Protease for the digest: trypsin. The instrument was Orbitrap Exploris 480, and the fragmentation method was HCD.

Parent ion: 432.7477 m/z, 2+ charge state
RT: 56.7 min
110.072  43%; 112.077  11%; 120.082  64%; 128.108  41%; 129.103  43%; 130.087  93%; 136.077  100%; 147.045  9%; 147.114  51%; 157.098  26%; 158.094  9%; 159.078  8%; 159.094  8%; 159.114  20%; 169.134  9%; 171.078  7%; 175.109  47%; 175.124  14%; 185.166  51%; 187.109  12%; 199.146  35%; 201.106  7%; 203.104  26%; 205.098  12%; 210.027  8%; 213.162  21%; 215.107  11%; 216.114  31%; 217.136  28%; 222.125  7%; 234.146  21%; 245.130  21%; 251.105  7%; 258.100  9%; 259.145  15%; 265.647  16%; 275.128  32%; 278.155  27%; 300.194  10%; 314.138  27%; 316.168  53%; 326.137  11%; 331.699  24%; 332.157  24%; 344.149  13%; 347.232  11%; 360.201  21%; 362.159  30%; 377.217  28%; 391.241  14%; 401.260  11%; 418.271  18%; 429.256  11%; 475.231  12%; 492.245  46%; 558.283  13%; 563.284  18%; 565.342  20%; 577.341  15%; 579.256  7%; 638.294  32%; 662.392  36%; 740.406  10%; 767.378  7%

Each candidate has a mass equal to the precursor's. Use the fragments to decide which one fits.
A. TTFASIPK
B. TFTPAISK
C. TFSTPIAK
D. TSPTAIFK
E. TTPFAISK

E fits best.

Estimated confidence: 99%
Peak identities:
120.082,imm F
129.103,y1-H2O
130.087,y1-NH3
147.114,y1
175.109,a2
203.104,b2
234.146,y2
316.168,int PFA
331.699,y6++
347.232,y3
418.271,y4
429.256,int PFAI
565.342,y5
662.392,y6